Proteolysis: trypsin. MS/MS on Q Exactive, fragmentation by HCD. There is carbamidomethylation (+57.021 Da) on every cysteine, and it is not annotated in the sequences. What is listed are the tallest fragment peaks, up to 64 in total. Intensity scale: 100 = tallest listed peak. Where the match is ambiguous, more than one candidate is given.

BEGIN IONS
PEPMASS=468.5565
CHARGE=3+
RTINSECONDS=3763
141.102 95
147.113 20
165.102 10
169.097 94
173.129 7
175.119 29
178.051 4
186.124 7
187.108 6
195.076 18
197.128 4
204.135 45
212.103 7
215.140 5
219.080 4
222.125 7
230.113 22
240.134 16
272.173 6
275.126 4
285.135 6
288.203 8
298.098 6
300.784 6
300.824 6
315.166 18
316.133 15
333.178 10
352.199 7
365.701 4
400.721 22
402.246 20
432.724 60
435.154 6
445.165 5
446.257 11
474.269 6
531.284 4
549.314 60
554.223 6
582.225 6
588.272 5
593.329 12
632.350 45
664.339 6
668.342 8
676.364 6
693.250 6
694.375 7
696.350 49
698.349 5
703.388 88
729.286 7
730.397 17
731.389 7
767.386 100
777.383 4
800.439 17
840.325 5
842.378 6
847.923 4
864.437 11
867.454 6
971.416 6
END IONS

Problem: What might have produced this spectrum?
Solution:
1) TQFCHHFLEGK: 0.99

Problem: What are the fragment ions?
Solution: 147.113 y1, 204.135 y2, 333.178 y3, 446.257 y4, 593.329 y5, 730.397 y6, 365.701 y6^2+, 867.454 y7, 230.113 b2, 186.124 y2-H2O, 187.108 y2-NH3, 315.166 y3-H2O, 212.103 b2-H2O

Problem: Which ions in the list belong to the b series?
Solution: b2.